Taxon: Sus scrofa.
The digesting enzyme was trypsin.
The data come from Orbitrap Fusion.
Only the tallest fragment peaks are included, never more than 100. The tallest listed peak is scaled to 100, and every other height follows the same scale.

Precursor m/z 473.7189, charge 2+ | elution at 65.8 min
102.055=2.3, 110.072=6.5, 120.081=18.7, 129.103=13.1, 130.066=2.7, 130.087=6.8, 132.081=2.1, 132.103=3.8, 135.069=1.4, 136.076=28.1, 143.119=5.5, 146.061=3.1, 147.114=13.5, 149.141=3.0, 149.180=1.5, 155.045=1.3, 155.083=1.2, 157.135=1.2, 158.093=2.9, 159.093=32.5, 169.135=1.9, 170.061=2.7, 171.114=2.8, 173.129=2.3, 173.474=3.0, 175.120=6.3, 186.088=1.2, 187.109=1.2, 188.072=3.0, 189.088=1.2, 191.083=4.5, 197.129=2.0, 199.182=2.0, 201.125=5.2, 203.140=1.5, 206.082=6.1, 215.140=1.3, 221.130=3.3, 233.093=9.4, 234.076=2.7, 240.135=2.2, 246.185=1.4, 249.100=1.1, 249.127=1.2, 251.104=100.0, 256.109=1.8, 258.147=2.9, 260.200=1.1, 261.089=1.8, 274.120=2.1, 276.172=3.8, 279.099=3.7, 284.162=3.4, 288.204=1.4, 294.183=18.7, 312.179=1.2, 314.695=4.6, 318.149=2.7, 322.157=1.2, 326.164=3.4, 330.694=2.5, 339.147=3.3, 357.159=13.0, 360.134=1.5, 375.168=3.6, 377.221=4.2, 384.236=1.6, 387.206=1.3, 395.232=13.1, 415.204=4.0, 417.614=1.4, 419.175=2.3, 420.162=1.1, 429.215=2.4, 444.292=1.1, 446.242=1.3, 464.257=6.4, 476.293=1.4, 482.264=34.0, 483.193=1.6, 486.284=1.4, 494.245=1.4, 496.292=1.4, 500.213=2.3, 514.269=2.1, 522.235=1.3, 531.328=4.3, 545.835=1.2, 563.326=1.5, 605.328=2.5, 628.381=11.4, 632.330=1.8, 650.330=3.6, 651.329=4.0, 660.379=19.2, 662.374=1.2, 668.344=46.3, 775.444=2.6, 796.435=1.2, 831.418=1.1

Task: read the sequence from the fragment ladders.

The precursor is at m/z 473.7189, its charge is 2+, and its neutral mass is 945.423 Da.

Stepping through the y ions from the C-terminus, beginning from water plus a proton (19.018):
y1 147.114: +128.096 = K
y2 294.183: +147.069 = F
y3 395.232: +101.049 = T
y4 482.264: +87.032 = S
y5 668.344: +186.080 = W
Whole peptide (MH+) minus the last y ion: 278.09 = a gap (could be D + Y, or M + M(+15.99), in either order)

What the steps support is [gap 278.09]WSTFK; they leave the rest open.

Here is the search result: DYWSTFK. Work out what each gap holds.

DY accounts for the 278.09 gap (calc. 278.090).
Whole peptide: calculated 945.423 Da, measured 945.423.

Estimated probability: 0.99
Peak labels: y1 at 147.114, y2 at 294.183, y3 at 395.232, y4 at 482.264, y5 at 668.344, b2 at 279.099, y1-H2O at 129.103, y1-NH3 at 130.087, y2-H2O at 276.172, y3-H2O at 377.221, y4-H2O at 464.257, y5-H2O at 650.330, y5-NH3^2 at 326.164, b2-H2O at 261.089, a2 at 251.104, ST internal at 189.088, TF-CO internal at 221.130, TF internal at 249.127, WS-H2O internal at 256.109, WS internal at 274.120, WST-H2O internal at 357.159, WST internal at 375.168, WSTF internal at 522.235, imm F at 120.081, imm Y at 136.076, imm W at 159.093